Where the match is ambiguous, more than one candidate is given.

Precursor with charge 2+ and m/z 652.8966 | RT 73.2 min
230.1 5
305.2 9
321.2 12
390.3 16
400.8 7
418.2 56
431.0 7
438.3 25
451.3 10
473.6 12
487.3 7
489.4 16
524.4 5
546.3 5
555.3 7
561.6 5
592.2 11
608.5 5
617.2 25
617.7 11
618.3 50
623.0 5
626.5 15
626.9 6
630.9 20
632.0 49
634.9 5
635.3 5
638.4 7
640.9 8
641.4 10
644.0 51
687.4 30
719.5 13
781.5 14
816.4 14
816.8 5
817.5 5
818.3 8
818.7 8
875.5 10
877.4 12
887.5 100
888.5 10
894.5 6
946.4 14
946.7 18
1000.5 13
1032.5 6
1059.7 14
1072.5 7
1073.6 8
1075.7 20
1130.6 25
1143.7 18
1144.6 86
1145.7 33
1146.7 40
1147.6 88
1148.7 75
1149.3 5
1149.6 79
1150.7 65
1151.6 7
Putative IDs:
* [TMTpro]-IAETVGALAR (0.99)
Modified residues: a TMTpro tag on the N-terminus
Elemental formula: C51[13C]7H102N14[15N]2O17
Error: +0.2 ppm
Intensity explained: 32%
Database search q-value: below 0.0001
Protein: Protein export cytoplasm protein SecA ATPase RNA helicase (KY5_6428c, A0A291QIW2)
Location: 70-79
Organism: Streptomyces formicae
Peak annotations: 487.3 = y5, 687.4 = y7, 816.4 = y8, 887.5 = y9, 418.2 = b1, 489.4 = b2, 618.3 = b3, 719.5 = b4, 875.5 = b6, 946.7 = b7, 1059.7 = b8, 1130.6 = b9, 390.3 = a1, 644.0 = p-H2O(2+), 888.5 = y9 isotope

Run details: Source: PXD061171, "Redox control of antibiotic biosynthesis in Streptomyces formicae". Sample organism: Streptomyces formicae. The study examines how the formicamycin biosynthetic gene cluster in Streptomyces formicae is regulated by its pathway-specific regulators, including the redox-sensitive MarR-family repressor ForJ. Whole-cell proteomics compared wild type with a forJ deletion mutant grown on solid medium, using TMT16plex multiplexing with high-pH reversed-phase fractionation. Recorded for this sample: material: whole-cell biomass; medium: SFM agar; time: 5 days growth. The proteins were cleaved with trypsin. The spectra come from Orbitrap Eclipse, and fragmentation was by CID. Expect fragment mass errors of up to 0.5 m/z.